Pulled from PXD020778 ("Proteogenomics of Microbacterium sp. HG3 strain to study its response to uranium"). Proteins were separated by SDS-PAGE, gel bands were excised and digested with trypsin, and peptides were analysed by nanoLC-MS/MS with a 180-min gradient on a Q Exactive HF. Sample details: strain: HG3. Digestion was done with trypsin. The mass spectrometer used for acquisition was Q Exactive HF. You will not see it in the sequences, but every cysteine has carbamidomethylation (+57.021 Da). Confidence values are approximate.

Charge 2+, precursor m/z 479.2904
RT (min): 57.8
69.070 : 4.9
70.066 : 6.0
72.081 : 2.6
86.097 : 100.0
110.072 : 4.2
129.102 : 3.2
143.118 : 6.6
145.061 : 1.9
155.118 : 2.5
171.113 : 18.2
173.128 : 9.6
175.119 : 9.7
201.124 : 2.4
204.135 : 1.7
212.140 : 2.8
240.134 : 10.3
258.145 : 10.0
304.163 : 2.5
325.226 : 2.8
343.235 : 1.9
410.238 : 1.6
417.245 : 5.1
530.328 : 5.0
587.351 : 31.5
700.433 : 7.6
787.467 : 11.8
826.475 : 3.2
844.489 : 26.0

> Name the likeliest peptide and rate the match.
IGSLGLLER, probability 99%

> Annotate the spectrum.
86.097,imm. L/I
587.351,y5
844.489,y8
171.113,b2
787.467,y7
240.134,b3-H2O
258.145,b3
175.119,y1
173.128,int SL-CO
700.433,y6
143.118,a2
417.245,y3
530.328,y4
826.475,y8-H2O
304.163,y2
201.124,int SL
145.061,int GS
410.238,b5-H2O

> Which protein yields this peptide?
Hydantoinase/oxoprolinase family protein (NMQ05_01575, A0ACD4B727, Microbacterium maritypicum), residues 186 to 194; it is shared, with other genes numbering 2.